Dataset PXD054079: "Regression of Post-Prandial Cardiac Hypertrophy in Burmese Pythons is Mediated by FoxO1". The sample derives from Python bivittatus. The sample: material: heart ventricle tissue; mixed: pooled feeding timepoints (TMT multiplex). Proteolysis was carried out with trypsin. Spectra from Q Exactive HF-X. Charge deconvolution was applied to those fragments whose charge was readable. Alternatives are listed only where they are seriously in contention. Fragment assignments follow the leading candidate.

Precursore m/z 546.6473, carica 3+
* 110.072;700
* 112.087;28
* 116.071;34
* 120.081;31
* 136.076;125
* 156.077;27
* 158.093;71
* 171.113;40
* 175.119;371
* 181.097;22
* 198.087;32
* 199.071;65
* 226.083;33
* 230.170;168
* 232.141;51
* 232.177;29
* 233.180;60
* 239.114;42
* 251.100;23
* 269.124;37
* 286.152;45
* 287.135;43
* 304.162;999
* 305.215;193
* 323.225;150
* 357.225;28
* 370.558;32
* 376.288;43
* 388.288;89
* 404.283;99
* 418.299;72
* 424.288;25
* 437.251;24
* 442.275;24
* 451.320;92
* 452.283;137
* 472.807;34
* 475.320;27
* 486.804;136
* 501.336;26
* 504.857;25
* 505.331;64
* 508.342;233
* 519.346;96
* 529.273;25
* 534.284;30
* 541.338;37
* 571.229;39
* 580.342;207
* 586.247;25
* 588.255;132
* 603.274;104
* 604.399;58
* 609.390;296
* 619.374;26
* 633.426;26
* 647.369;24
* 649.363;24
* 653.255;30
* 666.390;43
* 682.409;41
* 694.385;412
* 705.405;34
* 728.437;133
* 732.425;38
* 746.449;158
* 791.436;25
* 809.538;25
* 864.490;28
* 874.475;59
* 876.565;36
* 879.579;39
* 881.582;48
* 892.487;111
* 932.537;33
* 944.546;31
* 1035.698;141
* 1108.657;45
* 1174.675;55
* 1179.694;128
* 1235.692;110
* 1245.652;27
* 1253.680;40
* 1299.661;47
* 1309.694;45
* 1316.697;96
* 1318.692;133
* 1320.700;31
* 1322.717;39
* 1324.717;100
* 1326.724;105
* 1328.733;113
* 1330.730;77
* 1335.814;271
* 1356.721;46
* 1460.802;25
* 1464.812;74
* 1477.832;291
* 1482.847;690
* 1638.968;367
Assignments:
- 451.320: y(1) +K[+304.2071]
- 508.342: y(2) +G
- 609.390: y(3) +T
- 746.449: y(4) +H
- 944.546: y(6) +PT
- 452.283: b(1) +[+304.2071]-F
- 580.342: b(2) +Q
- 694.385: b(3) +N
- 791.436: b(4) +P
- 892.487: b(5) +T
- 728.437: y(4)-H2O
- 874.475: b(5)-H2O
- 424.288: a(1)
- 666.390: a(3)
- 864.490: a(5)
- 110.072: immonium H
- 120.081: immonium F
- 305.215: intact tag
Top hit: [+304.2071]-FQNPTHTGK[+304.2071]
Chance of being right: 99%
PTMs: a TMTpro tag on the N-terminus and a TMTpro tag on K9 | Molecular formula: C61[13C]14H118N16[15N]4O20 | Calculated mass: 1636.9182 Da | Precursor mass error: +1.1 ppm | Share of listed intensity explained: 29% | Backbone bonds with an ion: 8 of 8 | Protein: Sickle tail protein homolog isoform X1 (KIAA1217, A0A9F5IJB6) | Protein positions: 1740-1748 | Measured neutral mass: 1636.920 Da | Stretches of unproven order: none